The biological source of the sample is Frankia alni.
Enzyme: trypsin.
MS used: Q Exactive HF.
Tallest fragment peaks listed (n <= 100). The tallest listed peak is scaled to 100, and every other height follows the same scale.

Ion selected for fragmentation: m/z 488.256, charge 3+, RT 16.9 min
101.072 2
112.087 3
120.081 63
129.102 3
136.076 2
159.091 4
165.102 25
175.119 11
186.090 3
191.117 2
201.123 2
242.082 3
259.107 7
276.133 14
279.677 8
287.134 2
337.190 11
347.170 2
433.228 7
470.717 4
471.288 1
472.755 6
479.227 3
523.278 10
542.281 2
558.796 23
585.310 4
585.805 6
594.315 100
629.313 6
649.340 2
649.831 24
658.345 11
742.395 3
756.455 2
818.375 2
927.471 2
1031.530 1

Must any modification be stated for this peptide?
No, there is none to report.

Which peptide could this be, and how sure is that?
FQAATGQLSNNRR (0.99)

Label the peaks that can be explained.
imm. Q at 101.072; imm. R-NH3 at 112.087; imm. F at 120.081; y1 at 175.119; internal-LS at 201.123; b2-NH3 at 259.107; b2 at 276.133; internal-TGQ at 287.134; b3 at 347.170; y8++ at 472.755; y9++ at 523.278; y4-NH3 at 542.281; y10++ at 558.796; y11-H2O++ at 585.310; y11-NH3++ at 585.805; y11++ at 594.315; y5-NH3 at 629.313; y12-H2O++ at 649.340; y12-NH3++ at 649.831; y12++ at 658.345; y6-NH3 at 742.395; y8-NH3 at 927.471

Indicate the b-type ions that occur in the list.
b2 and b3.